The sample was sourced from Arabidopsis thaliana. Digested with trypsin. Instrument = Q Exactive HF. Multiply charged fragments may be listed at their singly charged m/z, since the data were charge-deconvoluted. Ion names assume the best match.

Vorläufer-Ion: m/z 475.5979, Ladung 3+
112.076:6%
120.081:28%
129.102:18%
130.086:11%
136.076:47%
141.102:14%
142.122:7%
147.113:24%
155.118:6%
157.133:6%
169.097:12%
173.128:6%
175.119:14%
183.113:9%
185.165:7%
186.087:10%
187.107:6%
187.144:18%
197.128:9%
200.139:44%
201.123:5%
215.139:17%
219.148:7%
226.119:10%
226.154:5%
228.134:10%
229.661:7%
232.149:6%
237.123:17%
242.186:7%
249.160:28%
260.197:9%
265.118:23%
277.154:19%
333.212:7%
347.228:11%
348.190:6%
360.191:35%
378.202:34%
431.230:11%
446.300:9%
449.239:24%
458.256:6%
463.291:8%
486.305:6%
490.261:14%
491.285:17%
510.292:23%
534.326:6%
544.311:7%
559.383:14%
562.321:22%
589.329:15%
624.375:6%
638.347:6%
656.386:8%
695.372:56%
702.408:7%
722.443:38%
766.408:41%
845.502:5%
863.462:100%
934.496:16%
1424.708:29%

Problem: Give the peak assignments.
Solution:
y1 +K	147.11
y2 +L	260.20
y3 +S	347.23
y4 +Y	510.29
y5 +Q	638.35
y6 +G	695.37
y6(2+)	348.19
y7 +A	766.41
y8 +P	863.46
y9 +A	934.50
b2 +IT	215.14
b3 +Y	378.20
b4 +I	491.29
b5 +A	562.32
y1-18	129.10
y1-17	130.09
y2-18	242.19
b2-18	197.13
b3-18	360.19
b5-18	544.31
a2	187.14
a4	463.29
a5	534.33
internal AP-28	141.10
internal AP	169.10
internal SL-28	173.13
internal SL-18	183.11
internal GQ	186.09
internal SL	201.12
internal PAG	226.12
internal TY-28	237.12
internal YI-28	249.16
internal TY	265.12
internal YI	277.15
internal TYIA	449.24
imm. Y	136.08

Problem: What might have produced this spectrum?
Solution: ITYIAPAGQYSLK (0.99)

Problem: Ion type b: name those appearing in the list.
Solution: b2, b3, b4 and b5.

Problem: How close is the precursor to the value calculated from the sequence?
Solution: Calculation gives m/z 475.5976, hence an error of +0.5 ppm.

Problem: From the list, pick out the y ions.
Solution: y1, y2, y3, y4, y5, y6, y7, y8 and y9.

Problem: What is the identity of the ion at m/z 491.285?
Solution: The peak at m/z 491.285 belongs to b4, i.e. the first 4 residues (ITYI), charge 1+.